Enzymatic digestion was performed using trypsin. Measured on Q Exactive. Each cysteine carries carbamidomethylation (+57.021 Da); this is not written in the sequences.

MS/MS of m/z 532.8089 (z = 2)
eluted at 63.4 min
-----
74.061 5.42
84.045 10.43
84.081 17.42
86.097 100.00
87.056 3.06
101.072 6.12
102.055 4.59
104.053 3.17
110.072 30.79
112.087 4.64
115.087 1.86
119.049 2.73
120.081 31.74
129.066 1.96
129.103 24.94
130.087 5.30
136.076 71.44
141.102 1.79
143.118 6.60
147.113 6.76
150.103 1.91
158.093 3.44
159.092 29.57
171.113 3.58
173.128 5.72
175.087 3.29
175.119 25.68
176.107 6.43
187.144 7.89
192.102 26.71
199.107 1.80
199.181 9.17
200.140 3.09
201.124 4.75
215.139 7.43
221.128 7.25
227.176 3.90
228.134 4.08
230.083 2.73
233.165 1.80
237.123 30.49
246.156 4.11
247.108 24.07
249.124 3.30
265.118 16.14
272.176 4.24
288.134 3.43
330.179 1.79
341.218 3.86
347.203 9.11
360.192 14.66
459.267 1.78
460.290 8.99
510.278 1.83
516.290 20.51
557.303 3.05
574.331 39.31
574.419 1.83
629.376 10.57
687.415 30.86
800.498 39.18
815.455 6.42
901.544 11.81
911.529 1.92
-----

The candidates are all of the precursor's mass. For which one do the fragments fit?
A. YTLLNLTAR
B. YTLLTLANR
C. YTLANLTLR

Option: A; peptide: YTLLNLTAR.

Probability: 99%
Annotated peaks: [(86.097, "imm L/I"), (136.076, "imm Y"), (574.331, "y5"), (800.498, "y7"), (687.415, "y6"), (237.123, "a2"), (175.119, "y1"), (247.108, "b2-H2O"), (265.118, "b2"), (360.192, "b3-H2O"), (901.544, "y8"), (199.181, "LL-CO internal"), (347.203, "y3"), (460.290, "y4"), (187.144, "TL-CO internal"), (215.139, "TL internal"), (74.061, "imm T"), (112.087, "imm R-NH3"), (246.156, "y2"), (228.134, "LN internal"), (227.176, "LL internal"), (341.218, "LLN internal"), (158.093, "y1-NH3"), (200.140, "LN-CO internal"), (87.056, "imm N"), (557.303, "y5-NH3"), (330.179, "y3-NH3")]